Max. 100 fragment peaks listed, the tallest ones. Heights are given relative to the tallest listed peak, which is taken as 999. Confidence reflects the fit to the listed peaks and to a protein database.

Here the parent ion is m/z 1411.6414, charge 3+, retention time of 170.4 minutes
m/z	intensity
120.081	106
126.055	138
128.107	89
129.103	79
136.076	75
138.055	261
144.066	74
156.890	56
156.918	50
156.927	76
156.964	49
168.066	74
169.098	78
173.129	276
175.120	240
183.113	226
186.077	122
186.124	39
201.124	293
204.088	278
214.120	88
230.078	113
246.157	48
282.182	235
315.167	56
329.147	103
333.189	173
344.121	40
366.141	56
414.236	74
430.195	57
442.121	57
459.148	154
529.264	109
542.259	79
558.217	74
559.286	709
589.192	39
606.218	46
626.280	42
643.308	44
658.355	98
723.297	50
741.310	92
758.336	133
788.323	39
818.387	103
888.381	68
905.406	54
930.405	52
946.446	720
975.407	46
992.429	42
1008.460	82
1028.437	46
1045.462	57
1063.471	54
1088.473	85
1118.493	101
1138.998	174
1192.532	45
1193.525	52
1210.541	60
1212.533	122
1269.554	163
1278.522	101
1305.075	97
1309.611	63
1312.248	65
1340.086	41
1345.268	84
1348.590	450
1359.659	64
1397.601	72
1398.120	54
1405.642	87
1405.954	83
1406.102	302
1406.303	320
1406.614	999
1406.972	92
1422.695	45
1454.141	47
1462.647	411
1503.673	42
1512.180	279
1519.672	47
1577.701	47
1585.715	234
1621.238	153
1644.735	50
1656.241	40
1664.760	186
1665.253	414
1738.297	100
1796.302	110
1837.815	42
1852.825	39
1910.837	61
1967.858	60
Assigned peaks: y1 = 175.120, y2 = 246.157, y3 = 333.189, y5 = 559.286, y6 = 658.355, y7 = 818.387, y9 = 946.446, y11 = 1118.493, y12 = 1278.522, y14 = 1519.672, y17^2+ = 930.405, y18^2+ = 1008.460, y19^2+ = 1088.473, y20^2+ = 1138.998, y21^2+ = 1212.533, y22^2+ = 1269.554, y23^2+ = 1305.075, y24^2+ = 1348.590, y25^2+ = 1406.102, y26^2+ = 1462.647, y27^2+ = 1512.180, y28^2+ = 1585.715, y29^2+ = 1621.238, y30^2+ = 1664.760, y31^2+ = 1738.297, y33^2+ = 1852.825, b2 = 201.124, b4 = 414.236, b5 = 529.264, b6 = 643.308, b7 = 758.336, b8 = 905.406, b9 = 992.429, b10 = 1063.471, b11 = 1210.541, b12 = 1309.611, b13 = 1422.695, b33^2+ = 1837.815, y5-NH3 = 542.259, y24-NH3^2+ = 1340.086, y25-NH3^2+ = 1397.601, y26-NH3^2+ = 1454.141, y27-NH3^2+ = 1503.673, y30-NH3^2+ = 1656.241, b2-H2O = 183.113, b3-H2O = 282.182, b6-NH3 = 626.280, b7-NH3 = 741.310, b8-NH3 = 888.381, b9-NH3 = 975.407, b10-H2O = 1045.462, b11-H2O = 1192.532, b11-NH3 = 1193.525, b28-H2O^2+ = 1577.701, a2 = 173.129, precursor-H2O^3+ = 1405.642, precursor-NH3^3+ = 1405.954, int. VN-CO = 186.124, int. VN = 214.120, int. ND = 230.078, int. TVN = 315.167, int. VND = 329.147, int. NDN = 344.121, int. TVND = 430.195, int. NDND = 459.148, imm. F = 120.081, y30^2+ 13C = 1665.253
Sequences that fit:
- VTVNDNDFSAFVIDSANFTC[+57.0215]RPNEIQC[+57.0215]GDGAC[+57.0215]VPESAR (confident, 99%)
Precursor error: +9.2 ppm
Share of listed intensity explained: 70%
Backbone bonds with an ion: 29 of 37
Precursor neutral mass: 4231.902 Da

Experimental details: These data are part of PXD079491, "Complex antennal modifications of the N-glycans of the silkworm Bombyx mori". Taxonomy: Bombyx mori. Silkworm proteins, HILIC-enriched and trypsin-digested in solution (or gel bands in-gel digested), run on an Ultimate 3000 nano-HPLC with PepMap precolumn and a Q Exactive HF by LC-MS/MS. Sample details: extract: HILIC glycopeptide enrichment, trypsin in-solution digest. Digestion enzyme: trypsin. Instrument: Q Exactive HF; fragmentation: HCD.